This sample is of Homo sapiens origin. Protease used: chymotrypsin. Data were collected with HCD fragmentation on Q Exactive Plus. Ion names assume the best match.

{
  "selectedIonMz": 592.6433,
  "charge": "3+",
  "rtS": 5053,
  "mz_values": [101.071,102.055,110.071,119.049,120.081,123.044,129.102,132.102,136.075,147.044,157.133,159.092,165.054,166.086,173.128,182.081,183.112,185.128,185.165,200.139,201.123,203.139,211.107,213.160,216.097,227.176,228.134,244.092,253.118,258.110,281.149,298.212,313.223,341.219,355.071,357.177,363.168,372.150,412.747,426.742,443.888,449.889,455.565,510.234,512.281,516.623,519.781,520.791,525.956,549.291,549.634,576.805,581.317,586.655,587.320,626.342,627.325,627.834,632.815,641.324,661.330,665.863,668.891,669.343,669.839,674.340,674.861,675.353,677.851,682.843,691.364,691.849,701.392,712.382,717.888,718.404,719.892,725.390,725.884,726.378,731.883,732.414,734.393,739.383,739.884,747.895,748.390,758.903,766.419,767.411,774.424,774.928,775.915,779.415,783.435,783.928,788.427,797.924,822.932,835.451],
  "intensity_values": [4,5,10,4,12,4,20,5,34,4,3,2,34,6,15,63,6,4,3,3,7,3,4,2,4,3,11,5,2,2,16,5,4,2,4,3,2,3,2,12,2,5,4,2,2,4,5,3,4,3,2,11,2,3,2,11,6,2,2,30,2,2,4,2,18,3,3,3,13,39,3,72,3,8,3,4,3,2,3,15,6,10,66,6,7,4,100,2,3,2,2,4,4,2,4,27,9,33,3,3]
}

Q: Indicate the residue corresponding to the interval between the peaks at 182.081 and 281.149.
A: The interval measures 99.068 and matches valine (V), residue mass 99.068.

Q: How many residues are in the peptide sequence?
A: 14 residues.

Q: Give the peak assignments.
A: y1 +Y (182.081); y2 +V (281.149); b7²⁺ (426.742); b8²⁺ +W (519.781); b9²⁺ +N (576.805); b10²⁺ +E (641.324); b11²⁺ +T (691.849); b12²⁺ +L (748.390); b13²⁺ +V (797.924); b7-NH3 (835.451); b10-NH3²⁺ (632.815); b11-H2O²⁺ (682.843); internal LV-CO (185.165); internal LV (213.160); internal NT (216.097); internal NE (244.092); immonium E (102.055); immonium Y (136.075); immonium W (159.092)

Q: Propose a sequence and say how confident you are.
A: {"RNTRNPIWNETLVY": "confident"}

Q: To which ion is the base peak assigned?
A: m/z 748.390 represents b12²⁺, namely the first 12 residues (RNTRNPIWNETL), charge 2+.

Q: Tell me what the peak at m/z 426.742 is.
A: For m/z 426.742, the assignment is b7²⁺: the first 7 residues (RNTRNPI), charge 2+.

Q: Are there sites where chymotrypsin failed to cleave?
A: Missed cleavages: 2; C-terminal to W8 and L12.